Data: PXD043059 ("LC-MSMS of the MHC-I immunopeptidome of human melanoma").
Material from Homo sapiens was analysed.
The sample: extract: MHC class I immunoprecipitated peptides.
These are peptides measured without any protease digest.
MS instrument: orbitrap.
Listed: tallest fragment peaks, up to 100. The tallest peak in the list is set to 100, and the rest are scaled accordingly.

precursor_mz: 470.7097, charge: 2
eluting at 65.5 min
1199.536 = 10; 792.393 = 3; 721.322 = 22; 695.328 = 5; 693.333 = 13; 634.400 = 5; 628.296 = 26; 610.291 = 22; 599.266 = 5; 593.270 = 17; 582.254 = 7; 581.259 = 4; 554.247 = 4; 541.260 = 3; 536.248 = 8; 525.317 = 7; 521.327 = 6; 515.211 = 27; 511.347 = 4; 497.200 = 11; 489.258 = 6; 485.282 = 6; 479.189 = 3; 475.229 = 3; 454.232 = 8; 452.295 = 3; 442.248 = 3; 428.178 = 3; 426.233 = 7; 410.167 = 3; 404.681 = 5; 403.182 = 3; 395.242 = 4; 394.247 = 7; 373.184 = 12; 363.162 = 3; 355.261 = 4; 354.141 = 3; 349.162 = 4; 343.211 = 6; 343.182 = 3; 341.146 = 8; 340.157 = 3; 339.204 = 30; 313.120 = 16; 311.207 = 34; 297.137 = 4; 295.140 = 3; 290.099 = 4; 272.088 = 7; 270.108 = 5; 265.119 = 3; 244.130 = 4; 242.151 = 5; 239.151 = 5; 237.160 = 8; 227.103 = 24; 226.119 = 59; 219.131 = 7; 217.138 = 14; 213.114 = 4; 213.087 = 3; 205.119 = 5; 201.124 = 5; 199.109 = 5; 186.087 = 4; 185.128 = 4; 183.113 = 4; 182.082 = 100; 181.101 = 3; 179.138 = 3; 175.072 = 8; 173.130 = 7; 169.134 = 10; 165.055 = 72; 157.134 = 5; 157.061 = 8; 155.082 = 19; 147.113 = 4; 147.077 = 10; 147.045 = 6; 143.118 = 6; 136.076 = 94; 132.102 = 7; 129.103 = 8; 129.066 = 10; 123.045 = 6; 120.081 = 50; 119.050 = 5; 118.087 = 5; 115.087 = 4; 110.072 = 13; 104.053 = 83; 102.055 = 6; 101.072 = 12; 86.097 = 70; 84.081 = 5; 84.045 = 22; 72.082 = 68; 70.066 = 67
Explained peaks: 182.082 [y1 +Y] | 313.120 [y2 +M] | 175.072 [b2 +SS] | 290.099 [b3 +D] | 515.211 [b6 +PGA] | 628.296 [b7 +L] | 157.061 [b2-H2O] | 272.088 [b3-H2O] | 497.200 [b6-H2O] | 610.291 [b7-H2O] | 147.077 [a2] | 101.072 [int(GA-CO)] | 129.066 [int(GA)] | 155.082 [int(PG)] | 157.134 [int(AL-CO)] | 185.128 [int(AL)] | 213.087 [int(DP)] | 226.119 [int(PGA)] | 242.151 [int(GAL)] | 270.108 [int(DPG)] | 339.204 [int(PGAL)] | 341.146 [int(DPGA)] | 70.066 [Imm-P] | 86.097 [Imm-L/I] | 104.053 [Imm-M] | 136.076 [Imm-Y]
Proposed sequence: SSDPGALMY
P(correct): 98%
Mods: none; Molecular formula: C40H61N9O15S; Calculated mass: 939.4008 Da; Bond coverage: 5 of 8; Protein: Neutrophil collagenase (MMP8, P22894); Protein positions: 228-236